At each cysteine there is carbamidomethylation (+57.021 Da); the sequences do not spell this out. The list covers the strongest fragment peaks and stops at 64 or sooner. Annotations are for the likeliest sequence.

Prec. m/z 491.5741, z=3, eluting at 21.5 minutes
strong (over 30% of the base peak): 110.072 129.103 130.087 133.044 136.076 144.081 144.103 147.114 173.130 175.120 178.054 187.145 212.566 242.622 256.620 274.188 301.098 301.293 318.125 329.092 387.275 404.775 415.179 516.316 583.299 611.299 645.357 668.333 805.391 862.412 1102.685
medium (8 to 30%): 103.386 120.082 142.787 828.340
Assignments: 175.120 -> y1 +R, 274.188 -> y2 +V, 387.275 -> y3 +L, 516.316 -> y4 +E, 645.357 -> y5 +E, 805.391 -> y6 +C, 862.412 -> y7 +G, 318.125 -> b2 +CR[Deamidated], 415.179 -> b3 +P, 256.620 -> b4^2+ +P, 611.299 -> b5 +V, 301.098 -> b2-NH3, 133.044 -> a1
Possible peptides: {"CR[Deamidated]PPVGCEELVR": "90%"}
Modified residues: citrullination on R2 | Precursor mass error: +6.3 ppm | Explained intensity: 41% | Bonds covered: 10 of 11 | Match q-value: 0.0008 | Protein: Insulin-like growth factor-binding protein 4 (IGFBP4, P22692)

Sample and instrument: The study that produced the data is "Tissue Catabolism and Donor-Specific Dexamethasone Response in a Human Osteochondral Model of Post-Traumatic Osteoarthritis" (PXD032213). organism=Homo sapiens. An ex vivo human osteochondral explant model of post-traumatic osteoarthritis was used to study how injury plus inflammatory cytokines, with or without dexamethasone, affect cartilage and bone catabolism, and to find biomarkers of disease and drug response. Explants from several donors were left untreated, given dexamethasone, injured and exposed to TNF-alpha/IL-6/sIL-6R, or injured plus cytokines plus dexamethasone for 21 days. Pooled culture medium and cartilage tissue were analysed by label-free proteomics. Sample details: material: explant culture medium; clinical group: normal (Collins grade 0-1); treatment: no treatment; time: pooled medium days 3-21; medium: low-glucose phenol red-free DMEM. Enzyme: trypsin. Recorded with HCD fragmentation (instrument: Q Exactive HF-X).